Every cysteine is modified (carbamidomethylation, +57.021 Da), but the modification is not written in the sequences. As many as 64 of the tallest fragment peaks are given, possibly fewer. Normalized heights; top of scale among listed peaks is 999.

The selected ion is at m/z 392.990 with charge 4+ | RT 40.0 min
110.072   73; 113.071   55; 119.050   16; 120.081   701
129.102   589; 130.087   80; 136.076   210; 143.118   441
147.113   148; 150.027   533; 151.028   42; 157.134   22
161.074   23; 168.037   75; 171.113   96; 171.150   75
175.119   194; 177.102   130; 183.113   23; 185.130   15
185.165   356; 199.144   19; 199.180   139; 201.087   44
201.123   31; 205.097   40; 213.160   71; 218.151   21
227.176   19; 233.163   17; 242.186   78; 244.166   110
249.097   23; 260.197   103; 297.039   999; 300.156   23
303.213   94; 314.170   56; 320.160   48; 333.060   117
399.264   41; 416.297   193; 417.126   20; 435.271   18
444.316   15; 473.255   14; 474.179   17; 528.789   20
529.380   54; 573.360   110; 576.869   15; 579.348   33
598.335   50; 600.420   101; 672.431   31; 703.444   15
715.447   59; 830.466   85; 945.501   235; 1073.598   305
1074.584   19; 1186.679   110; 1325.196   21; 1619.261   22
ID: AVVILKDDDALLKR, 0.99
PTMs: none
Calculated mass: 1567.9297 Da
Protein: Large ribosomal subunit protein uL4 (rplD, S6A981)
Neutral mass: 1567.931 Da
Residues whose order the peaks leave open: A1-V2, V3-I4
Peak assignments:
mz,ion
175.119,y(1)
303.213,y(2)
416.297,y(3)
529.380,y(4)
600.420,y(5)
715.447,y(6)
830.466,y(7)
945.501,y(8)
473.255,y(8)++
1073.598,y(9)
1186.679,y(10)
171.113,b(2)
528.789,y(9)-NH3++
143.118,a(2)
242.186,a(3)
300.156,int DAL
417.126,int DDDA

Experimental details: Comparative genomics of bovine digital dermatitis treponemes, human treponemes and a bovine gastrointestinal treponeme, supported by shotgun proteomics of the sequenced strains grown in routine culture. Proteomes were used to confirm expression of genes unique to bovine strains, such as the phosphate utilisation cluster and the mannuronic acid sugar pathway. Sample conditions: organism: Treponema pedis; material: cell pellet. Protease used: trypsin. Tandem mass spectra were obtained on Q Exactive.